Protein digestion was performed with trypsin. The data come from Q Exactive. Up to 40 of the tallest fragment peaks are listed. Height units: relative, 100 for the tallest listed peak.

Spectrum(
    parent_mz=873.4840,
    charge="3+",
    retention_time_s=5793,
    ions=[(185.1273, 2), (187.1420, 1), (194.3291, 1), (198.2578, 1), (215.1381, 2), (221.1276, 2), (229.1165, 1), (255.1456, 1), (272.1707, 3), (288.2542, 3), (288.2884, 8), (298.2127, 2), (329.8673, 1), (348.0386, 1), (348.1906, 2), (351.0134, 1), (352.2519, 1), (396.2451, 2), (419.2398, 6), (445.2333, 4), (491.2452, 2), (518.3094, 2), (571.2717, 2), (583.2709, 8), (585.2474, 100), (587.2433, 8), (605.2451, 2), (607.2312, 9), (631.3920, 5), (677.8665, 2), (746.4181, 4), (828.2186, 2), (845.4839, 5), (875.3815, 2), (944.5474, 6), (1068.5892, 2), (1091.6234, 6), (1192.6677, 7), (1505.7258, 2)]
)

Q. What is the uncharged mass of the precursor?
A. 2617.430 Da, which is the difference m/z − 1.00728 multiplied by 3.

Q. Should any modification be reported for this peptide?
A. None.

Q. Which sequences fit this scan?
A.
1. AILTSDSPALVGSTITFVVDLVFPR	99%

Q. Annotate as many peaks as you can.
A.
m/z 272.1707: y2
m/z 419.2398: y3
m/z 518.3094: y4
m/z 631.3920: y5
m/z 746.4181: y6
m/z 845.4839: y7
m/z 944.5474: y8
m/z 1091.6234: y9
m/z 1192.6677: y10
m/z 185.1273: b2
m/z 298.2127: b3
m/z 1068.5892: b11
m/z 255.1456: y2-17
m/z 348.1906: internal TFV

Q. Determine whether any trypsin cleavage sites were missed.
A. None were missed.

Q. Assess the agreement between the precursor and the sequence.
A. With a calculated m/z of 873.4862, the error comes to -2.5 ppm.

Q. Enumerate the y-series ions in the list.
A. y2, y3, y4, y5, y6, y7, y8, y9 and y10.

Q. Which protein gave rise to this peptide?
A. Transmembrane glycoprotein NMB (LOC119868892, A0A8C0PKR3), residues 123 to 147.